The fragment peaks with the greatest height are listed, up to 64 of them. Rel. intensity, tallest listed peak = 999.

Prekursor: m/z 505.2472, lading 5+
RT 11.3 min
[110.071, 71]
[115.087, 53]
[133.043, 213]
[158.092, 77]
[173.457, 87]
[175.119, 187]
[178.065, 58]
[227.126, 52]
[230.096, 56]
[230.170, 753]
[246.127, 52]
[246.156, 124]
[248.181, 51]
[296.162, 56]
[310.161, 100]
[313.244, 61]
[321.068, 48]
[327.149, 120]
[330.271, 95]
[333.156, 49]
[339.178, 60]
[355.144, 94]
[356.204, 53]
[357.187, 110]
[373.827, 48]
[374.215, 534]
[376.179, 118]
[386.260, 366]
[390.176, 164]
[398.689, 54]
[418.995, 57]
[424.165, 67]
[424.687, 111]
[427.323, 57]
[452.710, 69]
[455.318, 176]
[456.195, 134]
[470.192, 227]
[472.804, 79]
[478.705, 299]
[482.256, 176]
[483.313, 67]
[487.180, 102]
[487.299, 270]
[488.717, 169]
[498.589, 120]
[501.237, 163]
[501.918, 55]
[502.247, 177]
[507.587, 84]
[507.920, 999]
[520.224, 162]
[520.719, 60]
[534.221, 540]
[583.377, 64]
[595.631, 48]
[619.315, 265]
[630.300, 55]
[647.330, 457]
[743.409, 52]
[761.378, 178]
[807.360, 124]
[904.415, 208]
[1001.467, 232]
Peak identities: 110.071 [immonium H] | 133.043 [immonium C(cam)] | 158.092 [y(1)-17] | 175.119 [y(1)] | 230.170 [intact tag] | 246.156 [y(2)] | 310.161 [b(3)^2] | 321.068 [internal C[Carbamidomethyl]C[Carbamidomethyl]] | 355.144 [internal PPC[Carbamidomethyl]] | 356.204 [y(3)-18] | 357.187 [y(3)-17] | 374.215 [y(3)] | 390.176 [b(4)^2] | 427.323 [internal PK[TMT6plex]-28] | 452.710 [y(7)^2] | 455.318 [internal PK[TMT6plex]] | 470.192 [b(5)^2] | 482.256 [b(2)] | 487.299 [y(4)] | 501.237 [y(8)^2] | 507.920 [b(8)^3] | 534.221 [b(6)^2] | 583.377 [internal QPK[TMT6plex]] | 619.315 [b(3)] | 630.300 [y(5)-17] | 647.330 [y(5)] | 743.409 [internal C[Carbamidomethyl]QPK[TMT6plex]] | 761.378 [b(8)^2] | 807.360 [y(6)] | 904.415 [y(7)] | 1001.467 [y(8)]
Rank 1: [TMT6plex]-HN[Deamidated]HC[Carbamidomethyl]C[Carbamidomethyl]QPK[TMT6plex]PPC[Carbamidomethyl]C[Carbamidomethyl]IQAR
Estimated confidence: very strong, 98%
Calculated monoisotopic mass: 2521.1965 Da
Error: +1.2 ppm
Bond coverage: 13 of 15
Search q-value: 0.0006
Protein: Sperm mitochondrial-associated cysteine-rich protein (SMCP, P49901)
Position in protein: 55-70
Measured neutral mass: 2521.200 Da
Residues the ladder does not order: H1-N2, P7-K8

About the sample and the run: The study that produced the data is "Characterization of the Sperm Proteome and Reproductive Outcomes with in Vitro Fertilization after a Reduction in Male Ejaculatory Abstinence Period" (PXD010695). The sample material stems from Homo sapiens. Sperm proteins digested with trypsin; label-free LC-MS/MS proteomics and analysis of lysine modifications (trimethyl, butyryl, propionyl, malonyl). Sample conditions: material: sperm from semen; clinical group: normal. Proteolysis was carried out with trypsin. The peptide ions were fragmented by HCD; the mass spectrometer was Orbitrap Fusion.